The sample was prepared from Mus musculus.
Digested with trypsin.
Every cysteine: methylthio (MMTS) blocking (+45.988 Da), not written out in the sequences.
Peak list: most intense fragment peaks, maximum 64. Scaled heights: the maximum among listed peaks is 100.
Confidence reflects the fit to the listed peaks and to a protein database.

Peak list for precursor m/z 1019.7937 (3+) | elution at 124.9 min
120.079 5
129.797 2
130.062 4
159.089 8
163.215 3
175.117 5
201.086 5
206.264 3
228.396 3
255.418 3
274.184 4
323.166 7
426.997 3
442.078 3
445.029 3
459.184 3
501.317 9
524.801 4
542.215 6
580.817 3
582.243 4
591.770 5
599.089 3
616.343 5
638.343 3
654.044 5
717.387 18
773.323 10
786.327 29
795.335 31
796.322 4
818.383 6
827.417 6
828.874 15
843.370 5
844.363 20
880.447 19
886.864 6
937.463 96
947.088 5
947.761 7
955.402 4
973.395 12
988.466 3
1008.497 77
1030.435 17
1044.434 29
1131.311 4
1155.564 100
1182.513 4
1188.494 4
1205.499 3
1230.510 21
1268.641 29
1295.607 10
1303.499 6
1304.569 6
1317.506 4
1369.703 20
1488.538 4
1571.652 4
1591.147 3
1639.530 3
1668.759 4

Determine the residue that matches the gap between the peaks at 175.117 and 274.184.
The gap amounts to 99.067; the matching residue is valine (V) at residue mass 99.068.

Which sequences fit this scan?
AEPPQCTSLAWSADGQTLFAGYTDNLVR
How sure: 0.99

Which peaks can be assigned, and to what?
175.117: y1, 274.184: y2, 501.317: y4, 616.343: y5, 717.387: y6, 880.447: y7, 937.463: y8, 1008.497: y9, 1155.564: y10, 1268.641: y11, 1369.703: y12, 201.086: b2, 973.395: b9, 1044.434: b10, 1230.510: b11, 955.402: b9-H2O, 323.166: int PPQ, 120.079: imm(F), 159.089: imm(W)

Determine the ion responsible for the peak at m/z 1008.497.
m/z 1008.497: y9, the last 9 residues (AGYTDNLVR), charge 1+.

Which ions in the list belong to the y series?
y1, y2, y4, y5, y6, y7, y8, y9, y10, y11 and y12.

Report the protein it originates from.
Small ribosomal subunit protein RACK1 (Rack1, P68040), residues 281 to 308.